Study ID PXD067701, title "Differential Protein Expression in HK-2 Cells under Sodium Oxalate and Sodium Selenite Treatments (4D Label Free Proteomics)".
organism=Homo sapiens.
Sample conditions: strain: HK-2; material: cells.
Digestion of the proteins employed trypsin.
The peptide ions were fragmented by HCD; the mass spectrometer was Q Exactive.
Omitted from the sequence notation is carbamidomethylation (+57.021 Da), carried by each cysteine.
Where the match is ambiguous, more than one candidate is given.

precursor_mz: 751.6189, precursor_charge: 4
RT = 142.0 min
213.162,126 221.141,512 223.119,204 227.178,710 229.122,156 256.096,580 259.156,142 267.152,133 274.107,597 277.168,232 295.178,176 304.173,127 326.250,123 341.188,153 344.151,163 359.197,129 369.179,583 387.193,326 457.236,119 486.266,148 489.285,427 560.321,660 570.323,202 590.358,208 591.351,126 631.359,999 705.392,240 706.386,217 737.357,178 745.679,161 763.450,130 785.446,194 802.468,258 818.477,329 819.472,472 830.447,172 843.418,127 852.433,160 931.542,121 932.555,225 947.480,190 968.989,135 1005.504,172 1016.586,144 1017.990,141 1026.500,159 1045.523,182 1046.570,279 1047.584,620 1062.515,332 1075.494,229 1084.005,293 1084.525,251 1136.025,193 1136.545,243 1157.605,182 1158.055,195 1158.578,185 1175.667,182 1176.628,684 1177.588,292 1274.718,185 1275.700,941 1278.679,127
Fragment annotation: {"256.10": "b3-H2O", "274.11": "b3", "359.20": "a4", "369.18": "b4-H2O", "387.19": "b4", "486.27": "b5", "489.29": "y4", "560.32": "y5", "631.36": "y6", "785.45": "y7-NH3", "802.47": "y7", "843.42": "y15-NH3²⁺", "968.99": "y17²⁺", "1017.99": "y18-NH3²⁺", "1026.50": "y18²⁺", "1075.49": "y19-NH3²⁺", "1084.01": "y19²⁺", "1278.68": "y11"}
Top hit: DASIVGFFDDSFSEAHSEFLK(carb)AASNLR
Reliability: 40%
Measured neutral mass: 3002.446 Da